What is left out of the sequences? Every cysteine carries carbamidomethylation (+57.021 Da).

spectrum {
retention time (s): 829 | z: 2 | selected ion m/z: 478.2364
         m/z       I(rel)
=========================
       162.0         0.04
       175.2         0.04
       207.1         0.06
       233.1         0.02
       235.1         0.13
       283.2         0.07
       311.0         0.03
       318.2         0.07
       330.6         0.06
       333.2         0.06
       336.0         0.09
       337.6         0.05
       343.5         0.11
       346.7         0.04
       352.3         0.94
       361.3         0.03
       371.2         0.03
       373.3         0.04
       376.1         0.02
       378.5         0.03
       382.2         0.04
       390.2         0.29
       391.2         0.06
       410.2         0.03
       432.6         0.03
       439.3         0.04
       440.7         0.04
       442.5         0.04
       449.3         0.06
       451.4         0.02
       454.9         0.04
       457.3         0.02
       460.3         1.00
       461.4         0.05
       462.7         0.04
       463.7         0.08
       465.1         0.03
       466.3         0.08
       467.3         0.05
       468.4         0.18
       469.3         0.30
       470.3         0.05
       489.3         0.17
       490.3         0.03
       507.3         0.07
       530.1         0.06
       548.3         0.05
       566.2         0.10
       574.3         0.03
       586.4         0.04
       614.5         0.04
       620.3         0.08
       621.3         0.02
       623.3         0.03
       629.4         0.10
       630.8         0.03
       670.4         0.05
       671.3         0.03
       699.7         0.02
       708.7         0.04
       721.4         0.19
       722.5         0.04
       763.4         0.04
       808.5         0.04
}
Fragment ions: 175.2 = y1, 333.2 = y3, 390.2 = y4, 489.3 = y5, 620.3 = y6, 721.4 = y7, 808.5 = y8, 235.1 = b2, 336.0 = b3, 566.2 = b5, 623.3 = b6, 352.3 = y7-H2O++, 318.2 = b3-H2O, 449.3 = b4-H2O, 548.3 = b5-H2O, 763.4 = b8-H2O, 207.1 = a2, 469.3 = p-H2O++, 391.2 = y4 iso1, 490.3 = y5 iso1, 621.3 = y6 iso1, 722.5 = y7 iso1
Proposed peptide: FSTMVGGTR
Match probability: 99%
Mods: none
Elemental formula: C40H66N12O13S
Precursor error: -1.1 ppm
Intensity explained: 49%
Taxon: Trypanosoma brucei

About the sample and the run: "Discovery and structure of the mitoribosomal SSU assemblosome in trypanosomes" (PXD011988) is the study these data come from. The sample analysed here came from Trypanosoma brucei brucei TREU927. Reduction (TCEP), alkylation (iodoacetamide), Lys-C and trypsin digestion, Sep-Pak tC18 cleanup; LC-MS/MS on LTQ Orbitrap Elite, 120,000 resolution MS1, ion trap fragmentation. Conditions of this sample: strain: TREU927; material: affinity-purified mitoribosomal small subunit assembly intermediate. The sample was digested using trypsin. Instrument for these spectra: LTQ Orbitrap Elite. The fragment scans are low resolution (about ±0.5 m/z).